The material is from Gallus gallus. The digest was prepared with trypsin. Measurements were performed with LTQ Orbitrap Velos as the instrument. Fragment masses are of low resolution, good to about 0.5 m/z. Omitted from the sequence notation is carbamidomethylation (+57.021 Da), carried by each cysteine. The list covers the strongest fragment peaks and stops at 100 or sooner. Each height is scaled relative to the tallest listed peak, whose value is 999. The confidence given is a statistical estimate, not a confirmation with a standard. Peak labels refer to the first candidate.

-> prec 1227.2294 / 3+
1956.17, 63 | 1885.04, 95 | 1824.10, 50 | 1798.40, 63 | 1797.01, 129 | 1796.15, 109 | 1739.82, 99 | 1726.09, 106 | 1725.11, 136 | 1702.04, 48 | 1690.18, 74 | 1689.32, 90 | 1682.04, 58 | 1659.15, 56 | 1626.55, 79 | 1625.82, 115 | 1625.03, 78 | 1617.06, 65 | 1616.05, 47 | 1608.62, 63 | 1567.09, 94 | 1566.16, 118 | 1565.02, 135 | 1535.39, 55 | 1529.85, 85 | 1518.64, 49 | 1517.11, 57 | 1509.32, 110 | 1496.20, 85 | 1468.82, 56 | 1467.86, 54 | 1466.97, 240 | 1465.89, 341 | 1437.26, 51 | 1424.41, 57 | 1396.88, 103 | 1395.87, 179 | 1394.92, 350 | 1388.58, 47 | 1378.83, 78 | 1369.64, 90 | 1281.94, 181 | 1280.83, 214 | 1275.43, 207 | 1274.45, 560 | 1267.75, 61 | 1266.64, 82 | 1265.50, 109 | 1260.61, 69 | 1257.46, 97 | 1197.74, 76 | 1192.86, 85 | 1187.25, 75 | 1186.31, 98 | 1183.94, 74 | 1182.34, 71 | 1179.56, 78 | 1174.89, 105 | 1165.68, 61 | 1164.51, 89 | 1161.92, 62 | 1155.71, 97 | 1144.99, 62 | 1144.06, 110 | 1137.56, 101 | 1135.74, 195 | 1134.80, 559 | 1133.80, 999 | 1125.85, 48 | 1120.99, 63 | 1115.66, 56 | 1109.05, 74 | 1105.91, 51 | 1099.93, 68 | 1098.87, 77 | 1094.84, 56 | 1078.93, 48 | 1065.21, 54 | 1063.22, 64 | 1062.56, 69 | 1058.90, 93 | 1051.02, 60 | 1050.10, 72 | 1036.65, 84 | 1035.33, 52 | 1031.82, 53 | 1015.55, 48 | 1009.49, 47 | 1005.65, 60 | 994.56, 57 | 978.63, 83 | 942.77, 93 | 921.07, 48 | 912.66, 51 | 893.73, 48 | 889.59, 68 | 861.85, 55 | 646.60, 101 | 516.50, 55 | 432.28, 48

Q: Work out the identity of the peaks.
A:
y4 432.28
y6 +TI 646.60
y10 1036.65
y11 +P 1133.80
y12 +F 1280.83
y13 +N 1394.92
y14 +A 1465.89
y15 +V 1565.02
y16 +C 1725.11
y17 +A 1796.15
b8 994.56
b11 +CSQ 1369.64
b12 +C 1529.85
b15 +QQV 1885.04
b16^2 +A 978.63
b17^2 +C 1058.90
b21^2 1274.45
b28^2 1625.03
b29^2 +E 1689.32
b9-17 1137.56
y11 isotope 1134.80
y12 isotope 1281.94
y13 isotope 1395.87
y14 isotope 1466.97
y15 isotope 1566.16
y16 isotope 1726.09
y17 isotope 1797.01

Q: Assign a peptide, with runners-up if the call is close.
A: YVEKEGQCCSQCQQVACVANFPFGSVTIEVGK
Estimated confidence: 0.99
Alternative assignments: none in contention

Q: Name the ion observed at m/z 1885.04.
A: The signal at m/z 1885.04 is annotated b15: the first 15 residues (YVEKEGQCCSQCQQV), charge 1+.

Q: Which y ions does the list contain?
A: y4, y6, y10, y11, y12, y13, y14, y15, y16 and y17.

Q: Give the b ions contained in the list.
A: b8, b11, b12, b15, b16, b17, b21, b28 and b29.